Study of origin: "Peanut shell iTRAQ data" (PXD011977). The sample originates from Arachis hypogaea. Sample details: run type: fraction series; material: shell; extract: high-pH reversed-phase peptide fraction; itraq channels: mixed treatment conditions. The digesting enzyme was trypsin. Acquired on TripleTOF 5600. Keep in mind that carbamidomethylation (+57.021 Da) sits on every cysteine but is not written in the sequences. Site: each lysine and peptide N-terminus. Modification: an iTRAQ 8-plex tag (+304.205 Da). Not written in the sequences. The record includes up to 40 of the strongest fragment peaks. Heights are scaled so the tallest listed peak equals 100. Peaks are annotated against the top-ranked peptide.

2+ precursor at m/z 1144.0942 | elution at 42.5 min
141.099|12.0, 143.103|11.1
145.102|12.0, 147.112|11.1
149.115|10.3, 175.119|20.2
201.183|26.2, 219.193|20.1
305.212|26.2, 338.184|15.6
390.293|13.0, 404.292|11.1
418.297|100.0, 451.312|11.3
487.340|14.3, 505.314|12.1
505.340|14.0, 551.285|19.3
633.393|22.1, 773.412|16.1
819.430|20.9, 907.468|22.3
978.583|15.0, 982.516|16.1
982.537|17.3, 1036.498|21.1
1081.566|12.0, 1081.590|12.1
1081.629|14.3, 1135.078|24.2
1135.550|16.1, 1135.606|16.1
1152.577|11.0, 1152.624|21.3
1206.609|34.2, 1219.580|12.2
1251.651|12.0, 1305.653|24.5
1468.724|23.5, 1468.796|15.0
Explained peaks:
- 175.119: y1 +R
- 338.184: y2 +Y
- 551.285: y4 +NV
- 907.468: y7 +NLE
- 1036.498: y8 +E
- 1135.550: y9 +V
- 1206.609: y10 +A
- 1305.653: y11 +V
- 1468.724: y12 +Y
- 418.297: b1 +L
- 505.340: b2 +S
- 633.393: b3 +Q
- 819.430: b5 +GE
- 982.516: b6 +Y
- 1081.590: b7 +V
- 1152.624: b8 +A
- 1251.651: b9 +V
- 390.293: a1
- 1135.078: parent-H2O^2
- 1135.606: parent-NH3^2
- 305.212: intact tag
Proposed sequence: LSQGEYVAVENLENVYR
Confidence in the match: 0.99
Modified residues: only the fixed ones | Formula: C94[13C]7H159N26[15N]O33 | Precursor error: -2.6 ppm | Explained intensity: 65% | Order taken from the database: G4-E5, N11-E13, N14-V15